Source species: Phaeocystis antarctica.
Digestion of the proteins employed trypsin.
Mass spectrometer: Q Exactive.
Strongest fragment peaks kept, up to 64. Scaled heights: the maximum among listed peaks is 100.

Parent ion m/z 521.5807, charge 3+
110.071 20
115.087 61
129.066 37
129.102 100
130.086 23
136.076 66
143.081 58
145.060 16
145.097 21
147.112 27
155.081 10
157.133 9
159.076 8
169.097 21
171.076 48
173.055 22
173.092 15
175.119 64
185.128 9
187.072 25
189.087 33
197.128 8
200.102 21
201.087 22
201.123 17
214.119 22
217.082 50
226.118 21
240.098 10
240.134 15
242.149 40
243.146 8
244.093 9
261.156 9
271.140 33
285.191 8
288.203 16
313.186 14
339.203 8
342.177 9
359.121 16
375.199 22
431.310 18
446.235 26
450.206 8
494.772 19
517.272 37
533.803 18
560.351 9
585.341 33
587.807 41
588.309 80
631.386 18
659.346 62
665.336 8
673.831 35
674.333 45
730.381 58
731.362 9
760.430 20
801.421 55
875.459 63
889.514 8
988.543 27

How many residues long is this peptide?
Residue count: 14.

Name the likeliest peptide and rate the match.
TDGDGEIDEAEKKR
Estimated confidence: 99%
Alternative assignments: none

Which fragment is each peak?
175.119 (y1), 189.087 (a2), 217.082 (b2), 359.121 (int. GDGE), 431.310 (y3), 494.772 (y8^2), 560.351 (y4), 587.807 (y10^2), 631.386 (y5), 673.831 (y12^2), 674.333 (y12^2 iso1), 760.430 (y6), 875.459 (y7), 988.543 (y8)

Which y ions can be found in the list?
y1, y3, y4, y5, y6, y7, y8, y10 and y12.

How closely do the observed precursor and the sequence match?
The deviation from the calculated m/z of 521.5813 is -1.1 ppm.

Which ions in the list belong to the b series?
b2.

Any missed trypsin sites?
Missed cleavage count: 2; located after K12 and K13.